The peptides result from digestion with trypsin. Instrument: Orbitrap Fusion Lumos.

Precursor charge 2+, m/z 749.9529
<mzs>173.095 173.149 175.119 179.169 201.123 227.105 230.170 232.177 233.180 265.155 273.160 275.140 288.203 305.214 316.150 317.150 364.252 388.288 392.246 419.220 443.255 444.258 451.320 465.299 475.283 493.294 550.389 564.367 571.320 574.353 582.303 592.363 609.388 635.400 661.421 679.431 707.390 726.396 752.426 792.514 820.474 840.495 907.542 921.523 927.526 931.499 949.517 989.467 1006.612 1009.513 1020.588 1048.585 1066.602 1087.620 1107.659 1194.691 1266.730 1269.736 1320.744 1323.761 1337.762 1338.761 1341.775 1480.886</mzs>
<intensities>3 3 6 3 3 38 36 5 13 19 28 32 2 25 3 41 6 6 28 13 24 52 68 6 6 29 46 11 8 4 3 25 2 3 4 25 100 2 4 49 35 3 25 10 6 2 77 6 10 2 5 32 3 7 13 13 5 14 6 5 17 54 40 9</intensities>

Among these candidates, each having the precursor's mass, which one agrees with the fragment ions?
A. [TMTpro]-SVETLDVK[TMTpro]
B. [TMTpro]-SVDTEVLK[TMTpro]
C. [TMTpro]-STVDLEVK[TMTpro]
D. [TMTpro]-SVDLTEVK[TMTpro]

Answer: C, [TMTpro]-STVDLEVK[TMTpro].

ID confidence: 99%
Peak labels: 201.123 (int TV) | 305.214 (intact tag) | 316.150 (int TVD) | 364.252 (a1) | 392.246 (b1) | 451.320 (y1) | 465.299 (a2) | 475.283 (b2-H2O) | 493.294 (b2) | 550.389 (y2) | 564.367 (a3) | 574.353 (b3-H2O) | 592.363 (b3) | 661.421 (y3-H2O) | 679.431 (y3) | 707.390 (b4) | 792.514 (y4) | 820.474 (b5) | 907.542 (y5) | 921.523 (a6) | 931.499 (b6-H2O) | 949.517 (b6) | 1006.612 (y6) | 1020.588 (a7) | 1048.585 (b7) | 1107.659 (y7)